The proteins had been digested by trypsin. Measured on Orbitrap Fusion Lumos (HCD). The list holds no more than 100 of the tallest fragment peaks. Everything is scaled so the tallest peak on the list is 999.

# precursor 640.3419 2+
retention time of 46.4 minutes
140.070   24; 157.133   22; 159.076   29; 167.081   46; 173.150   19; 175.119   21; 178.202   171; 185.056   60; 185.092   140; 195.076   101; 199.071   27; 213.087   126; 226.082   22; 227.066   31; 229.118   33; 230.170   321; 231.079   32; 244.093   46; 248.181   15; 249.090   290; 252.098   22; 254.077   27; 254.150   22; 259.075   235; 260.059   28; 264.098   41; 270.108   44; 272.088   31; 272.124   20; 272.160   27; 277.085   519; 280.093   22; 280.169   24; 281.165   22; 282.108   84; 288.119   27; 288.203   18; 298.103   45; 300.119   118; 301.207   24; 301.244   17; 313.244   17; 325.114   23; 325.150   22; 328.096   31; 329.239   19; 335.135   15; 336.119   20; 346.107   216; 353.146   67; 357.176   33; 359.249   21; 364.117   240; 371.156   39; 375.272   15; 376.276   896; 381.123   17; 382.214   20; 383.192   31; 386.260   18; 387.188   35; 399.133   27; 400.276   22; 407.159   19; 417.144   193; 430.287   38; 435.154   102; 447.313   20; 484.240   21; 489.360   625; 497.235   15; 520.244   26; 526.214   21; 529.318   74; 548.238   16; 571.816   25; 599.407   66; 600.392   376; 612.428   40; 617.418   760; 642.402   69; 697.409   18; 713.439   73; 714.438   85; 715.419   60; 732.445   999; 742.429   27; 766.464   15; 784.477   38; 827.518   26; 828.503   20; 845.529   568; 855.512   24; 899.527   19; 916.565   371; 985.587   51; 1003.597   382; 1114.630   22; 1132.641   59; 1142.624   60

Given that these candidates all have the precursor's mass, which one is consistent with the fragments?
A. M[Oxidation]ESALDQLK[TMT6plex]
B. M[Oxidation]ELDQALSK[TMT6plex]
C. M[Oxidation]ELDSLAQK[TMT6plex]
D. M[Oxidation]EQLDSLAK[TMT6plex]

A, sequence M[Oxidation]ESALDQLK[TMT6plex].

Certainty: confident
Assignments:
159.076: int. SA
213.087: b2-CH4SO
229.118: int. LD
230.170: tag ion
244.093: int. DQ
249.090: a2
254.150: int. SAL-H2O
259.075: b2-H2O
270.108: int. ESA-H2O
272.160: int. SAL
277.085: b2
288.119: int. ESA
300.119: b3-CH4SO
336.119: a3
346.107: b3-H2O
357.176: int. LDQ
359.249: y1-NH3
364.117: b3
371.156: b4-CH4SO
376.276: y1
387.188: int. SALD
407.159: a4
417.144: b4-H2O
435.154: b4
484.240: b5-CH4SO
489.360: y2
520.244: a5
548.238: b5
599.407: y3-H2O
600.392: y3-NH3
617.418: y3
714.438: y4-H2O
715.419: y4-NH3
732.445: y4
827.518: y5-H2O
828.503: y5-NH3
845.529: y5
916.565: y6
985.587: y7-H2O
1003.597: y7
1114.630: y8-H2O
1132.641: y8